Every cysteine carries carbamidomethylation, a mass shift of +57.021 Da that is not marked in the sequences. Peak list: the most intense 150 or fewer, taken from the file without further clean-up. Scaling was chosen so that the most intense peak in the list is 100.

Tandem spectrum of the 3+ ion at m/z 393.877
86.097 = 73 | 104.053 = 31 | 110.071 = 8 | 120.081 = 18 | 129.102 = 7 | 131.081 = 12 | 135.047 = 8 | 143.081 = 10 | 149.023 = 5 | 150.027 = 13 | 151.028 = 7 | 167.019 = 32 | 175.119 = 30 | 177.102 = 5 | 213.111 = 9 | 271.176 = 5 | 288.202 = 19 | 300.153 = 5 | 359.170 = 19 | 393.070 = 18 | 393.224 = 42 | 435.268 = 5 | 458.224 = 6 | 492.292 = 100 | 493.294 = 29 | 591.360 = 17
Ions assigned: [(175.119, "y(1)"), (288.202, "y(2)"), (435.268, "y(3)"), (492.292, "y(4)"), (591.360, "y(5)"), (458.224, "b(5)"), (271.176, "y(2)-17"), (131.081, "a(2)"), (300.153, "int. IGE"), (86.097, "L/I immonium"), (104.053, "M immonium"), (120.081, "F immonium"), (493.294, "y(4) M+1")]
Possible peptides:
- SAIGEMVGFLR (0.99)
Molecular formula: C52H86N14O15S
Theoretical neutral mass: 1178.6118 Da
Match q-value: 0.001
Source protein: Thymidylate synthase (thyA, Q88CN9)
Protein's organism: Pseudomonas putida
Order not fixed by the main ion series: S1-E5

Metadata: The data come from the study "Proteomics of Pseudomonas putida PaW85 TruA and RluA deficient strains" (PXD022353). Taxonomy: Pseudomonas putida KT2440. Proteins were digested with trypsin. Mass spectrometer: LTQ Orbitrap XL.